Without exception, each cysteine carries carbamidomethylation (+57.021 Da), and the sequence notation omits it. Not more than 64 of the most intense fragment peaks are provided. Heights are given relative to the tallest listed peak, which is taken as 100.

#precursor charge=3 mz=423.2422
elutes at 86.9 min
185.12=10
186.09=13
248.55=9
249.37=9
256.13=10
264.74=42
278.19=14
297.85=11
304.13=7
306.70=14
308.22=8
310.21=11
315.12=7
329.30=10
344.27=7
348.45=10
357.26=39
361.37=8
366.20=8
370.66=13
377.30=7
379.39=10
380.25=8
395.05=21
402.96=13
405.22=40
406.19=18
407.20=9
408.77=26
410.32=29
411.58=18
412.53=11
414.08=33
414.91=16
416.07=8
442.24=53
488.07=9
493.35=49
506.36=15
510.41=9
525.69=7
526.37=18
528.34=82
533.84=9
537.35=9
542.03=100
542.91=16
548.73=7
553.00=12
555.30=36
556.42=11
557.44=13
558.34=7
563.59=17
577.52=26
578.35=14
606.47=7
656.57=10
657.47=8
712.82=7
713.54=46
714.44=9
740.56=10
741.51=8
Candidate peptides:
* AAADLLGQPLYK(+8.01) (confidence 99%)
Molecular formula: C52[13C]6H94N12[15N]2O17
Mass error: -1.2 ppm
Share of listed intensity explained: 40%
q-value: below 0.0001
Protein match: Enolase (eno, A6QF85)
Taxon: Staphylococcus aureus
Neutral mass: 1266.705 Da
Fragment ions: 186.09: a3, 264.74: y4^2, 278.19: b6^2, 306.70: b7^2, 329.30: b4, 357.26: y6^2, 370.66: b8^2, 414.08: y7^2, 442.24: b5, 528.34: y4, 555.30: b6, 556.42: b6 iso1, 557.44: b11^2, 563.59: y10^2, 656.57: y5, 713.54: y6, 714.44: y6 iso1

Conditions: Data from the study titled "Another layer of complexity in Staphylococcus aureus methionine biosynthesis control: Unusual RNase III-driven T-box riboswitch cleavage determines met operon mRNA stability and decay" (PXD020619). Material from Staphylococcus aureus subsp. aureus str. Newman was analysed. Digestion of the proteins employed trypsin. MS2 fragmentation method: CID. The fragment scans are low resolution (about ±0.5 m/z).